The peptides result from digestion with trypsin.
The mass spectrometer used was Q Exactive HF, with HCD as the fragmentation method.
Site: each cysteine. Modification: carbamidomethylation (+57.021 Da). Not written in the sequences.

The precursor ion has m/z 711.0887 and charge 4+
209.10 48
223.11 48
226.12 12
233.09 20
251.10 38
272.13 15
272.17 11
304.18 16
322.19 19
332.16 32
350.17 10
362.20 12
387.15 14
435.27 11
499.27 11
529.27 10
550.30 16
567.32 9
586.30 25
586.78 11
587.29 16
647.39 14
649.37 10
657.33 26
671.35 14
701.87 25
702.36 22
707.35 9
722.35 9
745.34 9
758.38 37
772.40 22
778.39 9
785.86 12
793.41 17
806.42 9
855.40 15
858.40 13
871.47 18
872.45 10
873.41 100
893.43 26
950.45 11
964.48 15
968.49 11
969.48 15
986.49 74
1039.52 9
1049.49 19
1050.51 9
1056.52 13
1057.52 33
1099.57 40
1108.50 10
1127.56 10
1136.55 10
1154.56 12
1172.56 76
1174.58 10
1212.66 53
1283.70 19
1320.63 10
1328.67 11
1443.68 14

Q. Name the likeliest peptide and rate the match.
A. YSVLQQHAEAN[Deamidated]GVDGVDALDTASHTNK (fairly confident, 95%)

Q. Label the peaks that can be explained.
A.
y3: 362.20
y4: 499.27
y5: 586.30
y6: 657.33
y7: 758.38
y8: 873.41
y9: 986.49
y10: 1057.52
y10^2+: 529.27
y11: 1172.56
y11^2+: 586.78
y13: 1328.67
y14: 1443.68
y14^2+: 722.35
y18^2+: 893.43
b2: 251.10
b3: 350.17
b9: 1056.52
b10: 1127.56
b15^2+: 785.86
y8-H2O: 855.40
y9-H2O: 968.49
y9-NH3: 969.48
y10-H2O: 1039.52
y11-H2O: 1154.56
b2-H2O: 233.09
b3-H2O: 332.16
a2: 223.11
internal HA: 209.10
internal AEA: 272.13
internal AEAN[Deamidated]: 387.15

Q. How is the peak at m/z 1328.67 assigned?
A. What appears at m/z 1328.67 is y13, namely the last 13 residues (GVDALDTASHTNK), charge 1+.